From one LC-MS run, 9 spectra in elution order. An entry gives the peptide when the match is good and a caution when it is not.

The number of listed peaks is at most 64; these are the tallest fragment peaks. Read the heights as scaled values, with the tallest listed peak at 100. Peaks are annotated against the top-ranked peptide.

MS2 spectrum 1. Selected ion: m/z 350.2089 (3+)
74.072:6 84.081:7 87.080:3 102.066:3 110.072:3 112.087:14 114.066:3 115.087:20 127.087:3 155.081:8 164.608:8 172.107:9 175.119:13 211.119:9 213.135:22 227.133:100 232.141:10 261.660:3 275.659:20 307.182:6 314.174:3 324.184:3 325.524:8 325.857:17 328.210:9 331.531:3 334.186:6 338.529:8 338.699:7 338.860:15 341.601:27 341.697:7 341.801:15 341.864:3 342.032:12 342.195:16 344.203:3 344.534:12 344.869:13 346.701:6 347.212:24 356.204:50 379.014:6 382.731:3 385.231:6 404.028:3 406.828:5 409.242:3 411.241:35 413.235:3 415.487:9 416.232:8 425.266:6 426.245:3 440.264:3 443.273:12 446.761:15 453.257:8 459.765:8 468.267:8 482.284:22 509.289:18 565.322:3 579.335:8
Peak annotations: nothing assigned
Hits: no reliable match

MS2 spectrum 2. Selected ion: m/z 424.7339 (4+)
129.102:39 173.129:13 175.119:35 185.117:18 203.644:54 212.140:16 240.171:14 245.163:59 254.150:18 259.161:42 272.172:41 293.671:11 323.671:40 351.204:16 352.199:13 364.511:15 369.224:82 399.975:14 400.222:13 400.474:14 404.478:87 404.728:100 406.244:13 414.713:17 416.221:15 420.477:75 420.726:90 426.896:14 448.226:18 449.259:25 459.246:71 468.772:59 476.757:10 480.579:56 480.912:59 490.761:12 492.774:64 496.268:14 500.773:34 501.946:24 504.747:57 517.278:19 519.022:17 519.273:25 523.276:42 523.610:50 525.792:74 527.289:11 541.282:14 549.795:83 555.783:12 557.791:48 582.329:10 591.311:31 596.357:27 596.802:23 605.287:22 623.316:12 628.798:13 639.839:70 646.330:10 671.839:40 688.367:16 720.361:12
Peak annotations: b2++ (129.102) | y1+ (175.119) | y3++ (185.117) | b2-NH3+ (240.171) | y2+ (272.172) | y3-NH3+ (352.199) | y3+ (369.224) | precursor-NH3++++ (420.477) | precursor-NH3++++ isotope (420.726) | y12+++ (448.226) | y8++ (449.259) | y13+++ (480.579) | y13+++ isotope (480.912) | y9++ (492.774) | y14+++ (523.276) | y14+++ isotope (523.610) | y10-NH3++ (541.282) | y10++ (549.795) | y11-CH4SO++ (591.311) | y6+ (596.357) | y11++ (623.316) | y12-CH4SO++ (639.839) | y12++ (671.839) | y13-CH4SO++ (688.367) | y13++ (720.361)
Hits:
1. KKPPM[Oxidation]NSMR[Methyl]GGLPPR (fairly confident)
2. KKPPMNSM[Oxidation]R[Methyl]GGLPPR (doubtful)
Modifications: oxidation on M5 and methylation on R9
Elemental formula: C72H126N24O19S2
From protein: RNA-binding protein EWS (EWSR1, Q01844)

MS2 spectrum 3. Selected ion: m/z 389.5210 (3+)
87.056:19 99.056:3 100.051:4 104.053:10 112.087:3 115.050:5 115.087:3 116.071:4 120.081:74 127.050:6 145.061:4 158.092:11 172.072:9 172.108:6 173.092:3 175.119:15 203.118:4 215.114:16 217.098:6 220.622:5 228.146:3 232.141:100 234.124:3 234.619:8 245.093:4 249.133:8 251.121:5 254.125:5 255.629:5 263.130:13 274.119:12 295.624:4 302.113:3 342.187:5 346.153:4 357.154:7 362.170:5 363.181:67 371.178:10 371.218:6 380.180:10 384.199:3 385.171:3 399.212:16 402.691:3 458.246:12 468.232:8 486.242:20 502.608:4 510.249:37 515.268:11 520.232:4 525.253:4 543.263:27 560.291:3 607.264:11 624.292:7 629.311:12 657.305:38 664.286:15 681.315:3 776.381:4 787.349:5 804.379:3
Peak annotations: imm(N) (87.056) | imm(M) (104.053) | imm(R-NH3) (112.087) | GG internal (115.050) | imm(F) (120.081) | GS-H2O internal (127.050) | GS internal (145.061) | y1-NH3+ (158.092) | GN internal (172.072) | y1+ (175.119) | y2-NH3+ (215.114) | b2+ (228.146) | y2+ (232.141) | b6-H2O++ (234.619) | y4++ (255.629) | b7-H2O++ (263.130) | b4+ (342.187) | y3-NH3+ (346.153) | y3+ (363.181) | a5+ (371.218) | b5+ (399.212) | b9++ (402.691) | a6+ (458.246) | b6-H2O+ (468.232) | b6+ (486.242) | y4+ (510.249) | a7+ (515.268) | b7-H2O+ (525.253) | b7+ (543.263) | y5-NH3+ (607.264) | y5+ (624.292) | a8+ (629.311) | b8+ (657.305) | y6-NH3+ (664.286) | y6+ (681.315) | a9+ (776.381) | b9-NH3+ (787.349) | b9+ (804.379)
Hits:
1. GR[Methyl]GGGSGNFMGR (confident)
Modifications: methylation on R2
Elemental formula: C46H75N19O15S
From protein: Heterogeneous nuclear ribonucleoprotein A3 (HNRNPA3, P51991)

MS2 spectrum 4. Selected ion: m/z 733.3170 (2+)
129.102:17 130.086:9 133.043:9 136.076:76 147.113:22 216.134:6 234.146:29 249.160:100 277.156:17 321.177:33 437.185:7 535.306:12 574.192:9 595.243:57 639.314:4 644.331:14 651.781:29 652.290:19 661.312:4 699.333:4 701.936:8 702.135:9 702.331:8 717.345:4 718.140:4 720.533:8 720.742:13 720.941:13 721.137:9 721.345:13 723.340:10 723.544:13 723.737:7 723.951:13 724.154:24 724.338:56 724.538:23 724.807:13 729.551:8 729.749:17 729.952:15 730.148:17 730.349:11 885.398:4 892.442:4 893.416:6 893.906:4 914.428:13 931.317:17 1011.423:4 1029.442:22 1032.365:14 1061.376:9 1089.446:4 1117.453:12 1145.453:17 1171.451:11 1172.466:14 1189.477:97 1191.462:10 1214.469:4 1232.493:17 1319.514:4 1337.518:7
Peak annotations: nothing assigned
Hits: no peptide assigned

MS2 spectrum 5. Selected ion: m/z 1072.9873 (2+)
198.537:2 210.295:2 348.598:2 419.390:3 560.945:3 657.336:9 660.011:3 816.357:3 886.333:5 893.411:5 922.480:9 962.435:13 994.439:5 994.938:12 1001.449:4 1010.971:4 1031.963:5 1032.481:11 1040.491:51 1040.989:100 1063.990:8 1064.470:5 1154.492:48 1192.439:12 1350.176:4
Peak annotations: nothing assigned
Hits: unknown

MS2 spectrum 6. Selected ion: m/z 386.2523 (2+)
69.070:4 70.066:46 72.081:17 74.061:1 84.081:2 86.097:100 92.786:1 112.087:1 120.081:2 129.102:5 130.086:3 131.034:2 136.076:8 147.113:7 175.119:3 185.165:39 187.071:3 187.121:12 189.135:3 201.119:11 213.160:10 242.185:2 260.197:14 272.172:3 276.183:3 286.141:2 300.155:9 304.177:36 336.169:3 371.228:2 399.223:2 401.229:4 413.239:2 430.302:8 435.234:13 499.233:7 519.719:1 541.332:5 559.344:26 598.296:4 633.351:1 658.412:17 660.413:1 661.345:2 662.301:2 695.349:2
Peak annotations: imm(V) (72.081) | imm(K-NH3) (84.081) | imm(L/I) (86.097) | y1-H2O+ (129.102) | y1-NH3+ (130.086) | y1+ (147.113) | a2+ (185.165) | EG internal (187.071) | b2+ (213.160) | y2-H2O+ (242.185) | y2+ (260.197) | VEG internal (286.141) | EGI internal (300.155) | a4+ (371.228) | b4+ (399.223) | EGIL internal (413.239) | y4+ (430.302) | y5-H2O+ (541.332) | y5+ (559.344) | y6+ (658.412)
Hits:
1. IVEGILK (fairly confident)
Modifications: none
Elemental formula: C36H66N8O10
From protein: Elongin-B (ELOB, Q15370)

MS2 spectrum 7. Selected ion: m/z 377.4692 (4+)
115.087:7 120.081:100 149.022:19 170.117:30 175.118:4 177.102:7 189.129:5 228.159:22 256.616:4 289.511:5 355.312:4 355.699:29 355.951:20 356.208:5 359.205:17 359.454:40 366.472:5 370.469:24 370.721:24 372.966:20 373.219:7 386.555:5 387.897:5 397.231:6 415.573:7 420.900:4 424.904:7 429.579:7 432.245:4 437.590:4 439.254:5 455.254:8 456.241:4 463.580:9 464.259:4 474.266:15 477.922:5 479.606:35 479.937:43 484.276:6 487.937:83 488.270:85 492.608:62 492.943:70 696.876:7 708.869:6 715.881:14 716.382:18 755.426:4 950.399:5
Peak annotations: nothing assigned
Hits: unassigned

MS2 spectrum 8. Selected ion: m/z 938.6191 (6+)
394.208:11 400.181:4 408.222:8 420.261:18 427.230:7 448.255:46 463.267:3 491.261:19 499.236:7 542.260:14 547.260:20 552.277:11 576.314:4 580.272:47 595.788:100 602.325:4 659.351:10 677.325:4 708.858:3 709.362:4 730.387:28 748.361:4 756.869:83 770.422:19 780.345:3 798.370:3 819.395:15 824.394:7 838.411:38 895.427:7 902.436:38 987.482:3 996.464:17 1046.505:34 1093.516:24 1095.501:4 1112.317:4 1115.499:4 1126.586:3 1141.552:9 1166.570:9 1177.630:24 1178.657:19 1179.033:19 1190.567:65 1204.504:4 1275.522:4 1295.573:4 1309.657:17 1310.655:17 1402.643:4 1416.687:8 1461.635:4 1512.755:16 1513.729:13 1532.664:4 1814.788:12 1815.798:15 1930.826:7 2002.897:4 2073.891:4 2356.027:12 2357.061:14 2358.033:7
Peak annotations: nothing assigned
Hits: unassigned

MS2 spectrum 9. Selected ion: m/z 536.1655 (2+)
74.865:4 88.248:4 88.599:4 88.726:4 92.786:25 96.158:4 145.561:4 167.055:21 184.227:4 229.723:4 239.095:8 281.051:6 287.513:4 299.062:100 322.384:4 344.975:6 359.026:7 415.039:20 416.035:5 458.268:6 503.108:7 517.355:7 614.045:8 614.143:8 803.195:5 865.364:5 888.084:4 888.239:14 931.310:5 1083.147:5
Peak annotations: nothing assigned
Hits: unassigned

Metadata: Sample organism: Homo sapiens. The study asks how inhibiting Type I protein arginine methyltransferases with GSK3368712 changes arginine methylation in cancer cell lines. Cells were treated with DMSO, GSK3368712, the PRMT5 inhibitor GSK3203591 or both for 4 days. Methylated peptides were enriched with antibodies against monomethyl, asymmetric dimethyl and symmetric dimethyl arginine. Urea lysis, reduction, alkylation, trypsin digestion, C18 desalting; immunoaffinity enrichment (MethylScan) with mono-methyl, asymmetric and symmetric dimethyl arginine motif antibodies; STAGE tip cleanup, secondary trypsin digest; label-free LC-MS/MS on Orbitrap Fusion Lumos. Proteins were digested with trypsin. Fragmentation was carried out by HCD.